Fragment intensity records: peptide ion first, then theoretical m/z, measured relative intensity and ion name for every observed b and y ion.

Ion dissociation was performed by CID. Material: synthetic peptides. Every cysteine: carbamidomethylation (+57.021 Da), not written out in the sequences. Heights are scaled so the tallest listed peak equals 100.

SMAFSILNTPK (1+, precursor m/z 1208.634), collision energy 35
437.185	15	b4
459.256	34	y4
524.217	8	b5
572.340	69	y5
637.301	24	b6
685.424	28	y6
750.385	25	b7
772.456	30	y7
864.428	6	b8
919.525	36	y8
965.476	100	b9
990.562	37	y9
1062.529	8	b10
1121.602	4	y10

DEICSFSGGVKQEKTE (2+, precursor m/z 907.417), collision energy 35
358.161	6	b3
377.203	8	y3
459.748	3	y8^2
488.259	5	y9^2
506.246	14	y4
518.192	6	b4
531.775	3	y10^2
590.769	4	b11^2
605.224	5	b5
634.304	6	y5
648.825	5	y12^2
654.798	5	b12^2
719.319	10	b13^2
728.840	18	y13^2
752.292	6	b6
762.399	23	y6
783.367	8	b14^2
785.383	36	y14^2
833.891	100	b15^2
839.324	4	b7
849.904	91	y15^2
861.468	13	y7
896.345	5	b8
918.489	8	y8
953.367	4	b9
975.511	15	y9
1052.435	13	b10
1062.543	26	y10
1180.530	6	b11
1209.611	10	y11
1296.643	18	y12
1308.589	12	b12
1437.631	18	b13
1456.674	8	y13
1565.726	4	b14
1569.758	3	y14

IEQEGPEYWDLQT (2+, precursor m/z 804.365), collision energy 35
243.134	1	b2
248.124	6	y2
361.208	4	y3
371.193	12	b3
476.235	18	y4
500.235	24	b4
557.257	15	b5
654.309	3	b6
662.314	72	y5
783.352	79	b7
825.378	40	y6
946.415	100	b8
954.420	1	y7
1051.473	16	y8
1108.495	27	y9
1132.495	82	b9
1237.537	13	y10
1247.521	24	b10
1360.606	27	b11
1488.664	1	b12

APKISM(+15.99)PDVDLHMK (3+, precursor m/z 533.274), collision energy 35
169.097	5	b2
249.158	4	b5^2
264.652	5	y4^2
278.153	12	y2
297.192	11	b3
322.675	9	b6^2
371.202	23	b7^2
410.276	12	b4
415.212	12	y3
429.213	63	y7^2
477.739	100	y8^2
478.250	65	b9^2
497.308	25	b5
528.296	4	y4
551.257	11	y9^2
592.305	9	b11^2
594.773	9	y10^2
643.323	65	y5
644.344	65	b6
651.315	26	y11^2
660.834	30	b12^2
715.363	39	y12^2
726.355	37	b13^2
741.396	7	b7
742.392	98	y6
763.889	16	y13^2
856.423	14	b8
857.419	11	y7
954.471	28	y8
955.492	14	b9

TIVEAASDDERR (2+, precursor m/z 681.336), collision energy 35
215.139	9	b2
314.207	12	b3
331.220	35	y2
389.178	3	y6^2
424.696	4	y7^2
443.250	12	b4
460.263	82	y3
514.287	10	b5
524.736	10	y9^2
574.271	34	y10^2
575.290	44	y4
585.324	10	b6
594.281	2	b11^2
630.813	5	y11^2
672.356	100	b7
777.349	7	y6
787.383	7	b8
848.386	5	y7
902.410	30	b9
919.423	6	y8
1031.453	20	b10
1048.465	3	y9
1147.534	4	y10
1187.554	16	b11